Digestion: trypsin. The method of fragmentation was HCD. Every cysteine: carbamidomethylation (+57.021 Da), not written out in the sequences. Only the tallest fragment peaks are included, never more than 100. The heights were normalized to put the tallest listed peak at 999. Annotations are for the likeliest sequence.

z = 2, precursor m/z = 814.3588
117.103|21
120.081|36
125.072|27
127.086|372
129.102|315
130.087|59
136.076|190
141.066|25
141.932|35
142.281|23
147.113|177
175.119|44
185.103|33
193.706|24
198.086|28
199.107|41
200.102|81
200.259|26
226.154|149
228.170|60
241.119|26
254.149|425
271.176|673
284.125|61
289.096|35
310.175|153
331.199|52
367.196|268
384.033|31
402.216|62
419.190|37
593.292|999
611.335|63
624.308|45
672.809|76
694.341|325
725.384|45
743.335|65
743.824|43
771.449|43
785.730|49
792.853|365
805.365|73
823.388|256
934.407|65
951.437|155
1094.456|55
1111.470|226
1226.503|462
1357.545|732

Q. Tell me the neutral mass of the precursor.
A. Mass (neutral) 1626.703 Da, computed as (m/z − 1.00728) × 2.

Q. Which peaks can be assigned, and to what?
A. 147.113 [y1], 310.175 [y2], 367.196 [y3], 593.292 [y5], 694.341 [y6], 823.388 [y7], 951.437 [y8], 1111.470 [y9], 1226.503 [y10], 1357.545 [y11], 271.176 [b2], 402.216 [b3], 129.102 [y1-H2O], 130.087 [y1-NH3], 934.407 [y8-NH3], 1094.456 [y9-NH3], 254.149 [b2-NH3], 805.365 [parent-H2O++], 199.107 [internal TP], 284.125 [internal PEG], 289.096 [internal CQ], 136.076 [Imm-Y]

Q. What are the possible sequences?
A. (carb)-VKMDCQETPEGYK
Probability: 98%

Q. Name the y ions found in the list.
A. y1, y2, y3, y5, y6, y7, y8, y9, y10 and y11.

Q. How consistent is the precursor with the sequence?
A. The calculated m/z equals 814.3582; accordingly, the error equals +0.8 ppm.

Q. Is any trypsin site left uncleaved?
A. The chain stayed uncut after K2, which makes 1.